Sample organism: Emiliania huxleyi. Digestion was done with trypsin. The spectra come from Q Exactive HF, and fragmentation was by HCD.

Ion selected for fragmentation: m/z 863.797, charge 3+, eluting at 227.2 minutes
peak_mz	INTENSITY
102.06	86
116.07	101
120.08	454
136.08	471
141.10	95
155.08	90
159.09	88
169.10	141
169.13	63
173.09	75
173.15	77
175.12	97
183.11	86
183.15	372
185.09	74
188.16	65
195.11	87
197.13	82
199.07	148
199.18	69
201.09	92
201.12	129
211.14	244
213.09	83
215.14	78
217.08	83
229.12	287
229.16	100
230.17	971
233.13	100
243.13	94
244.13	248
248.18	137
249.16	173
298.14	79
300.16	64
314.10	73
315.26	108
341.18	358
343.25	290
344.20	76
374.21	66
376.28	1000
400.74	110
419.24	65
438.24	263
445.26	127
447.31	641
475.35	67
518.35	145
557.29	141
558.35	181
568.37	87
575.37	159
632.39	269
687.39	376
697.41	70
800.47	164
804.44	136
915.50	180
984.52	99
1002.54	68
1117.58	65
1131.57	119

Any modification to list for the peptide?
Yep: a TMT 6/10/11-plex tag on the N-terminus and a TMT 6/10/11-plex tag on K21.

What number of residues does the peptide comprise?
Length: 21 residues.

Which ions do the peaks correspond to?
{"102.06": "E immonium", "230.17": "cleaved tag", "300.16": "int(VEA)", "376.28": "y1", "445.26": "b2", "447.31": "y2", "518.35": "y3", "558.35": "b3", "575.37": "y4", "632.39": "y5", "687.39": "b4", "800.47": "b5", "804.44": "y7", "915.50": "b6", "984.52": "b7-H2O", "1002.54": "b7", "1131.57": "b8"}

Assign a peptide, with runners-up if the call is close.
(+229.16)-SQLEIDSEVEALLEGDGGAAK(+229.16)
Confidence: confident

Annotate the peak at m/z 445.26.
The m/z 445.26 peak is b2, meaning the first 2 residues (SQ), charge 1+.

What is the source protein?
5'-nucleotidase (EMIHUDRAFT_448031, R1C7X3), residues 411 to 431 (shared; other genes: 1).

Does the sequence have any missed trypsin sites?
Missed sites: 0.